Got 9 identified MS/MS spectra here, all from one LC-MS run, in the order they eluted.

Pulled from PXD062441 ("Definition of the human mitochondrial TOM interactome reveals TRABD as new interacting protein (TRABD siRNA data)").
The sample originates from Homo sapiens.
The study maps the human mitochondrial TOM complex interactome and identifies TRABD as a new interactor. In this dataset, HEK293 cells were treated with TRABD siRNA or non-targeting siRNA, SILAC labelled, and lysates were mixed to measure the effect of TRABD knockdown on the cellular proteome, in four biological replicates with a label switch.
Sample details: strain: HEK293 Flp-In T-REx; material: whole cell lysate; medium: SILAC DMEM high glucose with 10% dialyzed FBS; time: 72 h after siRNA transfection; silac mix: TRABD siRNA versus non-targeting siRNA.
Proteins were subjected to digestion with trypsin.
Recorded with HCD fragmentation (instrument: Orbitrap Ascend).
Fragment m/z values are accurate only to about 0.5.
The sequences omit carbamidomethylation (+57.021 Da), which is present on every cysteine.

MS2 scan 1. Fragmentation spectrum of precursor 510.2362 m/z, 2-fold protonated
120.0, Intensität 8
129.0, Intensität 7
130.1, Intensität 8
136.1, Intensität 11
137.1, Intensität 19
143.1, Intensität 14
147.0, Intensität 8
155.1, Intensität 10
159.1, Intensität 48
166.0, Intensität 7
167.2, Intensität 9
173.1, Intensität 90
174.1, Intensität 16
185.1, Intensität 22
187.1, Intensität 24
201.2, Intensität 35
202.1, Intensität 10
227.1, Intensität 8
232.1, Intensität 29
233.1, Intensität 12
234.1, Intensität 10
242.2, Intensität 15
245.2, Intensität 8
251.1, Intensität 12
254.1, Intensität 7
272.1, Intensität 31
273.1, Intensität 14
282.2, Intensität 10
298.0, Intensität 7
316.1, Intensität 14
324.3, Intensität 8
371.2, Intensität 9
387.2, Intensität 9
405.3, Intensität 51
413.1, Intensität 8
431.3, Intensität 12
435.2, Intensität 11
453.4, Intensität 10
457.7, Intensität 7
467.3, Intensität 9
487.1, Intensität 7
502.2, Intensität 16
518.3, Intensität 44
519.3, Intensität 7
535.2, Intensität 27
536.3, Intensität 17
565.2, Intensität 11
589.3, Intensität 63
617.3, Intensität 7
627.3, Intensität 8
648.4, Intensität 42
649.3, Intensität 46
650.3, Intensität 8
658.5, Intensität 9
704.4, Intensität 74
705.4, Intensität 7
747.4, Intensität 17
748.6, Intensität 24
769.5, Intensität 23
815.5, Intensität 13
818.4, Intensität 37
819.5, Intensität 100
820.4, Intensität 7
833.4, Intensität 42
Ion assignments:
- 136.1: immonium Y
- 159.1: a2
- 167.2: y1-H2O
- 185.1: y1
- 187.1: b2
- 242.2: y2
- 298.0: b3-H2O
- 316.1: b3
- 387.2: y3-H2O
- 405.3: y3
- 413.1: b4-H2O
- 431.3: b4
- 502.2: b5
- 518.3: y4
- 519.3: y4+i
- 589.3: y5
- 704.4: y6
- 705.4: y6+i
- 833.4: y7
First choice: DAEDAIYGR(+10.01), confident, 99%

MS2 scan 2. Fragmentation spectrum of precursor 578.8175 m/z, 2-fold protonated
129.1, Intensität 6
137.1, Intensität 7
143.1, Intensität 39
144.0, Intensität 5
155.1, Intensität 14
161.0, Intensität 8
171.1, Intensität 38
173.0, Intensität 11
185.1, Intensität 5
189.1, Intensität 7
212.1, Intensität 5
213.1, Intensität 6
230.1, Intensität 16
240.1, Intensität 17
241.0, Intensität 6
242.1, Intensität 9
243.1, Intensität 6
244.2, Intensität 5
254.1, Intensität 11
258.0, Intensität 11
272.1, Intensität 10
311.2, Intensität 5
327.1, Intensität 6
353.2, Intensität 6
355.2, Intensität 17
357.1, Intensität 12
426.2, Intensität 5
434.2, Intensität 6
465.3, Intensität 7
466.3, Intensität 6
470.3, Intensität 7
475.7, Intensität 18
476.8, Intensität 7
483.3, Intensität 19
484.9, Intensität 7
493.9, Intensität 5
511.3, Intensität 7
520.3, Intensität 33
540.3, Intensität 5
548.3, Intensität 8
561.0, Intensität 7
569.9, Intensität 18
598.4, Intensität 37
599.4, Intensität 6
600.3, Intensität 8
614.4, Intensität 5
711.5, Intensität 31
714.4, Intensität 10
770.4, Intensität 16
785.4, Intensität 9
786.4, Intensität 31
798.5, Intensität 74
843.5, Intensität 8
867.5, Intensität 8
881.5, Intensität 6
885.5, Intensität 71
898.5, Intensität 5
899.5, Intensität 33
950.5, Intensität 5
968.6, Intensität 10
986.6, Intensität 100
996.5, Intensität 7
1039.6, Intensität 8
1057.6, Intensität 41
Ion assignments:
- 137.1: y1-H2O
- 143.1: a2
- 155.1: y1
- 171.1: b2
- 254.1: b3-H2O or y2
- 272.1: b3
- 355.2: y3
- 465.3: y4-H2O
- 483.3: y4
- 493.9: y9^2
- 569.9: precursor-H2O^2
- 598.4: y5
- 599.4: y5+i
- 711.5: y6
- 785.4: b8-NH3
- 798.5: y7
- 867.5: y8-H2O
- 885.5: y8
- 968.6: y9-H2O
- 986.6: y9
- 1039.6: y10-H2O
- 1057.6: y10
First choice: VATSSLDQTVK(+8.01), confident, 99%

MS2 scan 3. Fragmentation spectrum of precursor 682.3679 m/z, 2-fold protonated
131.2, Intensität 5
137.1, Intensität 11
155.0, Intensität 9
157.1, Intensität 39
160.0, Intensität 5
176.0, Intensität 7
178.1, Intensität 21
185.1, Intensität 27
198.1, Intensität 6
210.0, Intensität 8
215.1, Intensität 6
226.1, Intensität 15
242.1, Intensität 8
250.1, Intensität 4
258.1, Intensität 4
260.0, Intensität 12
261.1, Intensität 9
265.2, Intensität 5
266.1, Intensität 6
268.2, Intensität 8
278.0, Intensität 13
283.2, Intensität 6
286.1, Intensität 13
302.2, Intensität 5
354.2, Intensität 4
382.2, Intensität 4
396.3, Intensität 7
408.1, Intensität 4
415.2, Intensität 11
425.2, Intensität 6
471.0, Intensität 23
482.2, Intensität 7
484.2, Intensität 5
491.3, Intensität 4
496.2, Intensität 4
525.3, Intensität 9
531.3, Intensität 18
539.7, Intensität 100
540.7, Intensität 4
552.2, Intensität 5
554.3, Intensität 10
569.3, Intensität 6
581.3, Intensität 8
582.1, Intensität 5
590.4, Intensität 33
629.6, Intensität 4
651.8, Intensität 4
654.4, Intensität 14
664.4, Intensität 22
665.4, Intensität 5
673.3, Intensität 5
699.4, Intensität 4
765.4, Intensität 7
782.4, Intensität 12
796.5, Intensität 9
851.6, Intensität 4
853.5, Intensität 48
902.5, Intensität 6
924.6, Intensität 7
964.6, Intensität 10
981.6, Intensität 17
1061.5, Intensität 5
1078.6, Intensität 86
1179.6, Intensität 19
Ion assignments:
- 137.1: y1-H2O
- 155.0: y1
- 157.1: a2
- 185.1: b2
- 265.2: y2-H2O
- 266.1: y2-NH3
- 268.2: b3-H2O
- 283.2: y2
- 286.1: b3
- 396.3: y3
- 491.3: y8^2
- 525.3: y4
- 539.7: y9^2
- 581.3: y10-H2O^2
- 590.4: y10^2
- 654.4: y5
- 765.4: y6-NH3
- 782.4: y6
- 853.5: y7
- 964.6: y8-NH3
- 981.6: y8
- 1061.5: y9-NH3
- 1078.6: y9
- 1179.6: y10
First choice: AITPQAQEELQK(+8.01), confident, 99%

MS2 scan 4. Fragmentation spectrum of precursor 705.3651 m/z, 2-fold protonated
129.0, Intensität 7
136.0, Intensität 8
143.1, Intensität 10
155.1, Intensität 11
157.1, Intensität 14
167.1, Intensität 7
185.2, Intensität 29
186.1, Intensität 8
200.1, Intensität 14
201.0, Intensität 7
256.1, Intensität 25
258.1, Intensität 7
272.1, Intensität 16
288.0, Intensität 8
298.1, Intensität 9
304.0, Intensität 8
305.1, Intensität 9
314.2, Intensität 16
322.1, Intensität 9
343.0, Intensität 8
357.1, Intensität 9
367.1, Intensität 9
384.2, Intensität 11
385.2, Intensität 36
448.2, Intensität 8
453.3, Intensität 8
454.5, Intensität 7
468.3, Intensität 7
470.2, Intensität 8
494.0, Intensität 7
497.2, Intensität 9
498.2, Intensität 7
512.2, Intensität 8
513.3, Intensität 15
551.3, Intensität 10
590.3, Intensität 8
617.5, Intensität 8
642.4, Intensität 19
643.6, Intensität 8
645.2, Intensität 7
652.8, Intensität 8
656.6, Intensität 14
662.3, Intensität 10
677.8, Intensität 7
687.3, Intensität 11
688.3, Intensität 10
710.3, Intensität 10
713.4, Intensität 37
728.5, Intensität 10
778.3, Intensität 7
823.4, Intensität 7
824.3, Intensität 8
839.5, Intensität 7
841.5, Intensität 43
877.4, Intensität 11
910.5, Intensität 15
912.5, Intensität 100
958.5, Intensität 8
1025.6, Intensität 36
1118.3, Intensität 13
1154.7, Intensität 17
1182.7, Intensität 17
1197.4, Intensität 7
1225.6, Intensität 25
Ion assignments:
- 157.1: a2
- 185.2: y1 or b2
- 256.1: y2 or b3
- 357.1: y6^2 or a4
- 384.2: y3
- 385.2: b4
- 470.2: a5
- 513.3: y4
- 551.3: b6-H2O
- 642.4: y5
- 713.4: y6
- 823.4: y7-H2O
- 841.5: y7
- 912.5: y8
- 1025.6: y9
- 1154.7: y10 or b11
- 1225.6: y11 or b12
First choice: IAAEIAQAEEQAR(+10.01), confident, 99%

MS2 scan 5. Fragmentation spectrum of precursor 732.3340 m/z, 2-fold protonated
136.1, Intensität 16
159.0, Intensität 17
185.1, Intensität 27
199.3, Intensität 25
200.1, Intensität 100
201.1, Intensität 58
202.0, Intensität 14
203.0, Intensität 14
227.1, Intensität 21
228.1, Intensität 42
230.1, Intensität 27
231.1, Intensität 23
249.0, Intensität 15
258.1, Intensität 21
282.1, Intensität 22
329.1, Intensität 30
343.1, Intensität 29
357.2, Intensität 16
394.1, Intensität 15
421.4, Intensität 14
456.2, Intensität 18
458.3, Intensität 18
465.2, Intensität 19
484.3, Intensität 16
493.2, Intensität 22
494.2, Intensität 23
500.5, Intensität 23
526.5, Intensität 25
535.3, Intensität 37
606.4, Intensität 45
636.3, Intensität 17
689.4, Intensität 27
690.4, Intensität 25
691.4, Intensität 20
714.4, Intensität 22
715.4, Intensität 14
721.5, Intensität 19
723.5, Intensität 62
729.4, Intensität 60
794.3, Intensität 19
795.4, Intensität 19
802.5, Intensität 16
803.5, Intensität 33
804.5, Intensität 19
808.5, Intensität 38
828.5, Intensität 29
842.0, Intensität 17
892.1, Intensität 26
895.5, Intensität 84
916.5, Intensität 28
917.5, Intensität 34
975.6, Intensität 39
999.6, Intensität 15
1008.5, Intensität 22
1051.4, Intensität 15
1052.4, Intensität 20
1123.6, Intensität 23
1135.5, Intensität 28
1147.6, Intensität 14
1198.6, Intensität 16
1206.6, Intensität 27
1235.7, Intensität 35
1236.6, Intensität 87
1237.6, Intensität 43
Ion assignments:
- 185.1: y1
- 230.1: a2
- 258.1: b2
- 282.1: y2-H2O
- 329.1: b3
- 357.2: y3
- 458.3: y4
- 636.3: b5
- 723.5: precursor-H2O^2
- 729.4: y7
- 828.5: y8
- 975.6: y9
- 1135.5: y10
- 1206.6: y11
First choice: CPACFVGTITGDR(+10.01), confident, 99%

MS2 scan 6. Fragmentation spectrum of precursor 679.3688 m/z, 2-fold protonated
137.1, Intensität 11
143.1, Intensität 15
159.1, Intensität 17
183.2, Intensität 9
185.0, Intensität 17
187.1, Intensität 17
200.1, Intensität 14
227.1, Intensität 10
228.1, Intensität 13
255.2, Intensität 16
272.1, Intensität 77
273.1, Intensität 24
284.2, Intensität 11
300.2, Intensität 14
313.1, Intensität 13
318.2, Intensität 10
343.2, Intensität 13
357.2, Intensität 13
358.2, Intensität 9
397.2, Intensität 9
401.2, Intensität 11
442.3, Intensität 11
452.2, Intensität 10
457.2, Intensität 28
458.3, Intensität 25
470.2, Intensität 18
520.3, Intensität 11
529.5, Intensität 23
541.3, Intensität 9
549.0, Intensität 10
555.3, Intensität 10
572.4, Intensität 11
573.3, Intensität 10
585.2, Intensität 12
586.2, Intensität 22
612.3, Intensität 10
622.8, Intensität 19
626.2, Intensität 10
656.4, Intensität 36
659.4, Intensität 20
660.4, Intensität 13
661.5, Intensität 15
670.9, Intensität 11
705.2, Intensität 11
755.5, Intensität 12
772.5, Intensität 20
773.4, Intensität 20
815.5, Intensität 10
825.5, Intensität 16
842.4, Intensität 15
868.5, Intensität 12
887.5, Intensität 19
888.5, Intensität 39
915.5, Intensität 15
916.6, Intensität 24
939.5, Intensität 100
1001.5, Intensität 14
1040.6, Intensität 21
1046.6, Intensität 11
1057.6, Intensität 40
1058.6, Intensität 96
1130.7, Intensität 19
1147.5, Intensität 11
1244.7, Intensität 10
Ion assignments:
- 143.1: a2
- 185.0: y1
- 300.2: b3-H2O
- 313.1: y2
- 318.2: b3
- 401.2: b4-H2O
- 442.3: y3
- 470.2: y8^2
- 555.3: y4
- 622.8: y11^2
- 656.4: y5
- 755.5: y6
- 842.4: y7
- 888.5: a9
- 916.6: b9
- 939.5: y8
- 1040.6: y9
- 1244.7: y11
First choice: LGFTPSVTIEQR(+10.01), confident, 99%

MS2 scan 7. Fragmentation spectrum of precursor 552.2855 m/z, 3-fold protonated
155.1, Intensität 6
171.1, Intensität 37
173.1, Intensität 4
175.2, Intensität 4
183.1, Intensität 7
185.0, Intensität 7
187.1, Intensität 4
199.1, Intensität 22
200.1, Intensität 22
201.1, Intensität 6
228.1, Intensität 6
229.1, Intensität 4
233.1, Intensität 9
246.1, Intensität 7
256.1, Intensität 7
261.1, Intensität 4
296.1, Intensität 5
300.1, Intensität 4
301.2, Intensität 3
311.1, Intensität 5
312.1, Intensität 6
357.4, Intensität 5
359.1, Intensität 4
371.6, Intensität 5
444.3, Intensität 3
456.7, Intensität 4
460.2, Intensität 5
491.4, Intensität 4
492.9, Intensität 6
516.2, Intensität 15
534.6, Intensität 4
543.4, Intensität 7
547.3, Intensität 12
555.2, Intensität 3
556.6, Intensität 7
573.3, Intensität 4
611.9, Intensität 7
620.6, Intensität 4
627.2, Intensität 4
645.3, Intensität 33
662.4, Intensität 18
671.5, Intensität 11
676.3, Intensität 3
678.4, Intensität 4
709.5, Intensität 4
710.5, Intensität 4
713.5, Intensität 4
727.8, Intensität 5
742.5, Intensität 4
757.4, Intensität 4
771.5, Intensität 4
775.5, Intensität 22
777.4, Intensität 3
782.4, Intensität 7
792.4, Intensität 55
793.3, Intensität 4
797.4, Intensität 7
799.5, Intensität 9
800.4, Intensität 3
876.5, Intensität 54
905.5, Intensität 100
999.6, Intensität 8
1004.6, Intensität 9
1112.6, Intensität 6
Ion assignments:
- 173.1: a2
- 183.1: b2-H2O
- 185.0: y1
- 460.2: y4
- 543.4: b5
- 555.2: y5-H2O
- 573.3: y5
- 662.4: y12-H2O^2
- 671.5: y12^2
- 710.5: y6
- 771.5: y14^2
- 797.4: y7
- 1112.6: y10
First choice: LSLTQSDISHIGSMR(+10.01), confident, 99%

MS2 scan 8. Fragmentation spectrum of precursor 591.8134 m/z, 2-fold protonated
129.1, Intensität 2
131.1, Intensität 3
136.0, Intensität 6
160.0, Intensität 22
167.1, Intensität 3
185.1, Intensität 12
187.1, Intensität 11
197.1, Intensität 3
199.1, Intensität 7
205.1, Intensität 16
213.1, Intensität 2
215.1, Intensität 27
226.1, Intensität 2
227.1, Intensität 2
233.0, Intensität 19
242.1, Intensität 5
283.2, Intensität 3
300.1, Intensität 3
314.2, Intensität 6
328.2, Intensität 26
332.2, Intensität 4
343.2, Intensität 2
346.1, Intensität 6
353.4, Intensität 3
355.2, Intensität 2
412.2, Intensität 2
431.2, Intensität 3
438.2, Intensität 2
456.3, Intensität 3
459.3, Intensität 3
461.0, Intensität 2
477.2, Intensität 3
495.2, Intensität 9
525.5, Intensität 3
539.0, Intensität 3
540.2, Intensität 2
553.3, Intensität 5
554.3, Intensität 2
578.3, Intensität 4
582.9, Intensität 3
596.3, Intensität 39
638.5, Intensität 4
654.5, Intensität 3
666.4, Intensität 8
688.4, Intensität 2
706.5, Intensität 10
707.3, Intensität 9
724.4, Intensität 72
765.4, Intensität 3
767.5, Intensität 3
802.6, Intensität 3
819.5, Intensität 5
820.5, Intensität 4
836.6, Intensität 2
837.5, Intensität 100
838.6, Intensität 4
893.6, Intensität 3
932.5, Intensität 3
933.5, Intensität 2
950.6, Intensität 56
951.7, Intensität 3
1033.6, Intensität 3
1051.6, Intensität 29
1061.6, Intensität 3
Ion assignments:
- 136.0: immonium Y
- 167.1: y1-H2O
- 185.1: y1
- 205.1: a2
- 215.1: b2-H2O
- 233.0: b2
- 314.2: y2-H2O
- 328.2: b3-H2O
- 332.2: y2
- 346.1: b3
- 431.2: a4
- 459.3: b4
- 477.2: y3-H2O
- 495.2: y3
- 578.3: y4-H2O
- 582.9: precursor-H2O^2
- 596.3: y4
- 688.4: b6
- 706.5: y5-H2O
- 724.4: y5
- 819.5: y6-H2O
- 837.5: y6
- 838.6: y6+i
- 932.5: y7-H2O
- 950.6: y7
- 951.7: y7+i
- 1033.6: y8-H2O
- 1051.6: y8
First choice: MTILQTYFR(+10.01), confident, 99%

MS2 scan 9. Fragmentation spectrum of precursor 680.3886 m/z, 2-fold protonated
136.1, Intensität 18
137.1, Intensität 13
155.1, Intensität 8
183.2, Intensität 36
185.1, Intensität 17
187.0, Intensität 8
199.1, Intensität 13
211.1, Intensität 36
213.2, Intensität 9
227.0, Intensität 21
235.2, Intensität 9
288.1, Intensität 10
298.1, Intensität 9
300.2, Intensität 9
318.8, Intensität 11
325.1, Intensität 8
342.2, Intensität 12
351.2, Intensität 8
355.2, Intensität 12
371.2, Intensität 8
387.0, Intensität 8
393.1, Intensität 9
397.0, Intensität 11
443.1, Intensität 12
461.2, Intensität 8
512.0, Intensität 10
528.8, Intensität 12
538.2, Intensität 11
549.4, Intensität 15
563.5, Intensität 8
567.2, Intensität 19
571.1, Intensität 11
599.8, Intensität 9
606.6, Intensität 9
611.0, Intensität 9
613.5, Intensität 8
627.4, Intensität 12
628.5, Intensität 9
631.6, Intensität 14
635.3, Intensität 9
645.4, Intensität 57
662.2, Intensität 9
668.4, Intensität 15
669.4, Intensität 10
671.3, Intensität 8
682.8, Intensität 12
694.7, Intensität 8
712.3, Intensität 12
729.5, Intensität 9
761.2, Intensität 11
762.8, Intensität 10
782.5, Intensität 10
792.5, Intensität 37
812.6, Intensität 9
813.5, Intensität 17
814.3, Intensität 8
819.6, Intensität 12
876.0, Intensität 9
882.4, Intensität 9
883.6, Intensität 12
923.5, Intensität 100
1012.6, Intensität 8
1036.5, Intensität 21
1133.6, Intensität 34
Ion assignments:
- 136.1: immonium Y
- 185.1: y1
- 227.0: b2
- 397.0: y6^2
- 461.2: y3
- 645.4: y5
- 671.3: precursor-H2O^2
- 792.5: y6
- 812.6: b7
- 923.5: y7
- 1012.6: b9
- 1036.5: y8
- 1133.6: y9
First choice: ILPIMFPSLYR(+10.01), confident, 99%